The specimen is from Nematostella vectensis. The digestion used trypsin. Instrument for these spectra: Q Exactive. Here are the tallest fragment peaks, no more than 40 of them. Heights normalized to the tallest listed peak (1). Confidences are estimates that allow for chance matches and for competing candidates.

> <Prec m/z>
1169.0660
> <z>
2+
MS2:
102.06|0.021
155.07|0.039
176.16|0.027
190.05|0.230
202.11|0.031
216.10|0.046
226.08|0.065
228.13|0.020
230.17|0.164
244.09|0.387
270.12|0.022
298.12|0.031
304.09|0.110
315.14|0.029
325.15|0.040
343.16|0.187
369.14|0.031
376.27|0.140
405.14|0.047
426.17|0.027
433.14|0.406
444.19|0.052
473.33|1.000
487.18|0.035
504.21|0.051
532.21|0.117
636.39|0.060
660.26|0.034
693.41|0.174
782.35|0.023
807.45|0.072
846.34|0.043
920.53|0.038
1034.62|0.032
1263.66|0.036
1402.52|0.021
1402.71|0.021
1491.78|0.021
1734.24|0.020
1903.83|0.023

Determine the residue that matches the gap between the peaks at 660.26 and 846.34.
A gap of 186.08 fits tryptophan (W), residue mass 186.08.

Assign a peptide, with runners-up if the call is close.
(ac)-M(ox)NEVQWEVDDLLNGYPK(tmt)
Certainty: firm

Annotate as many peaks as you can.
102.06 -> imm E | 190.05 -> b1 | 216.10 -> int. NE-CO | 226.08 -> int. NE-H2O | 228.13 -> int. VQ | 230.17 -> whole tag | 244.09 -> int. NE | 304.09 -> b2 | 315.14 -> int. QW | 325.15 -> int. NEV-H2O | 343.16 -> int. NEV | 369.14 -> b3-CH4SO | 376.27 -> y1 | 405.14 -> a3 | 426.17 -> int. QWE-H2O | 433.14 -> b3 | 444.19 -> int. QWE | 473.33 -> y2 | 504.21 -> a4 | 532.21 -> b4 | 636.39 -> y3 | 660.26 -> b5 | 693.41 -> y4 | 782.35 -> b6-CH4SO | 807.45 -> y5 | 846.34 -> b6 | 920.53 -> y6 | 1263.66 -> y9 | 1491.78 -> y11

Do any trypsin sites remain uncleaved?
The peptide contains none.

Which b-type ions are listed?
b1, b2, b3, b4, b5 and b6.

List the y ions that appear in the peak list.
y1, y2, y3, y4, y5, y6, y9 and y11.

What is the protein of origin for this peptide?
Pteridine reductase (NEMVEDRAFT_v1g203195, A7RWI1), residues 1 to 17.